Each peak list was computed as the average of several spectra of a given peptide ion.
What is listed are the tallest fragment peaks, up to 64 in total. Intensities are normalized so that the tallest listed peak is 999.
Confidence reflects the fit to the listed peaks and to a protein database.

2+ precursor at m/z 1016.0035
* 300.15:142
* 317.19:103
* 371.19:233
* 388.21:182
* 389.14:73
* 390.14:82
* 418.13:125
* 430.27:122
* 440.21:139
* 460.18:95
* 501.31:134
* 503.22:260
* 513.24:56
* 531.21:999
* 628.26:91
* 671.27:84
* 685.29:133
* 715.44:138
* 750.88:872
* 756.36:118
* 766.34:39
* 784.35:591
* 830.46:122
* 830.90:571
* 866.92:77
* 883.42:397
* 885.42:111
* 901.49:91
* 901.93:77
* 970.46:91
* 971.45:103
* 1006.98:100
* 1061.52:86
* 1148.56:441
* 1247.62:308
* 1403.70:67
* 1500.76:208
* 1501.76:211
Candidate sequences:
1) LDAAC[Carbamidomethyl]PGVVSC[Carbamidomethyl]ADTLALAAR (99%)
Theoretical neutral mass: 2029.9925 Da; Residues the ladder does not order: L1-D2, T14-L15, A18-R20
Labelled peaks:
  531.21 b5
  750.88 y15++
  784.35 b8
  830.90 y16++
  1148.56 y11
  883.42 b9
  1247.62 y12
  503.22 a5
  371.19 b4
  1501.76 y15 isotope
  1500.76 y15
  300.15 b3
  715.44 y7
  501.31 y5
  685.29 b7
  418.13 internal DAAC[Carbamidomethyl]
  830.46 y8
  430.27 y4
  756.36 a8
  317.19 y3
  971.45 b10 isotope
  1006.98 precursor-H2O++
  901.49 y9
  970.46 b10
  628.26 b6
  1061.52 y10
  901.93 y18++
  1403.70 y14
  766.34 b8-H2O

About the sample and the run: Species: Zea mays. For these spectra the fragmentation method was CID.